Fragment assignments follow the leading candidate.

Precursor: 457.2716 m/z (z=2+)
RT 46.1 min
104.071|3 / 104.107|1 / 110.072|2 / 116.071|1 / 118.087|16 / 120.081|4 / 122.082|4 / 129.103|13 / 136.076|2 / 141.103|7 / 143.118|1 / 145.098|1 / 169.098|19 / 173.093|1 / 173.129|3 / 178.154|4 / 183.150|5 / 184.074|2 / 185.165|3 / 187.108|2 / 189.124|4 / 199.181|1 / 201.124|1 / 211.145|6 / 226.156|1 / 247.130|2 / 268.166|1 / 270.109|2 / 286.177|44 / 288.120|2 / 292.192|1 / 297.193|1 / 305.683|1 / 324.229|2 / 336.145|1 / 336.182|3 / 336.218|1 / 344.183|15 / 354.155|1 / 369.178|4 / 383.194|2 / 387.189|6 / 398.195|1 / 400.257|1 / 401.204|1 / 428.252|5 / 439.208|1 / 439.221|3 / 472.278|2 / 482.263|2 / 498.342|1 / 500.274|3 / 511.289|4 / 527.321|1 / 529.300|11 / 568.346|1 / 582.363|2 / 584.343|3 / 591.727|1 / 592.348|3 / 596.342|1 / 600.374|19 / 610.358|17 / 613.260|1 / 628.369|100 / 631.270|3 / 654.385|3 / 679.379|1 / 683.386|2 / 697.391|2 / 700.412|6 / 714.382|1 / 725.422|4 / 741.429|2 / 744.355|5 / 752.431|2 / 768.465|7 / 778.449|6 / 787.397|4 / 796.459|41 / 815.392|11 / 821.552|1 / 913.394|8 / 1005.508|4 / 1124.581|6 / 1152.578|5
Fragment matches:
118.087 → y1 +V
189.124 → y2 +A
286.177 → y3 +P
428.252 → b4
529.300 → b5 +T
628.369 → b6 +V
725.422 → b7 +P
796.459 → b8 +A
268.166 → y3-H2O
511.289 → b5-H2O
610.358 → b6-H2O
305.683 → b6-H2O(2+)
778.449 → b8-H2O
400.257 → a4
600.374 → a6
768.465 → a8
141.103 → PA-CO internal
169.098 → PA internal
173.129 → TV-CO internal
201.124 → TV internal
270.109 → GET-H2O internal
288.120 → GET internal
387.189 → GETV internal
401.204 → LGET internal
Interpretation: KLGETVPAV
Estimated confidence: 0.99
Could also be: none found
Modifications: none
Error: +0.7 ppm
Share of listed intensity explained: 64%
Bond coverage: 5 of 8
Measured neutral mass: 912.529 Da
Residues whose order the peaks leave open: K1-E4

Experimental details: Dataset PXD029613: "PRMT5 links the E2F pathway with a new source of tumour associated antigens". The material is from Homo sapiens. Immunopeptidomics of HLA class I peptides from HCT116 colon cancer cells treated with the PRMT5 inhibitor T1-44 or DMSO vehicle. The aim is to find retained-intron-derived peptides presented on MHC class I after PRMT5 inhibition. Conditions of this sample: strain: HCT116; material: colon cancer cells. Protease digestion: not performed. MS used: Orbitrap Fusion Lumos.